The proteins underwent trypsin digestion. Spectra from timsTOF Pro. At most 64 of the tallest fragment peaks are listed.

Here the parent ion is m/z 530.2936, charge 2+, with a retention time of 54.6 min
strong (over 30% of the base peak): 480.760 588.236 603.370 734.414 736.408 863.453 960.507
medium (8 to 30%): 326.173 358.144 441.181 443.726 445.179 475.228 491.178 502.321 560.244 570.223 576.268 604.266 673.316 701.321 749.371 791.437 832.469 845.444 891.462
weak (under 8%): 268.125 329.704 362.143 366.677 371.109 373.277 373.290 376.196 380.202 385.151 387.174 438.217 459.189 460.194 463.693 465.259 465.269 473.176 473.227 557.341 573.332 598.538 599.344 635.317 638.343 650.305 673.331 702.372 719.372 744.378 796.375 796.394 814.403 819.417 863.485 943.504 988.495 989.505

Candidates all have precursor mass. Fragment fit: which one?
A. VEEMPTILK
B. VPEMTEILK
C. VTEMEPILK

B, that is, VPEMTEILK. Per candidate, the matched b and y ions number 3 for A, 8 for B and 3 for C.

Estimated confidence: high, 99%
Labelled peaks: [(326.173, "b3"), (358.144, "internal PEM"), (373.277, "y3"), (459.189, "internal PEMT"), (480.760, "y8++"), (491.178, "internal EMTE"), (502.321, "y4"), (588.236, "internal PEMTE"), (603.370, "y5"), (701.321, "internal PEMTEI"), (734.414, "y6"), (845.444, "y7-H2O"), (863.453, "y7"), (960.507, "y8")]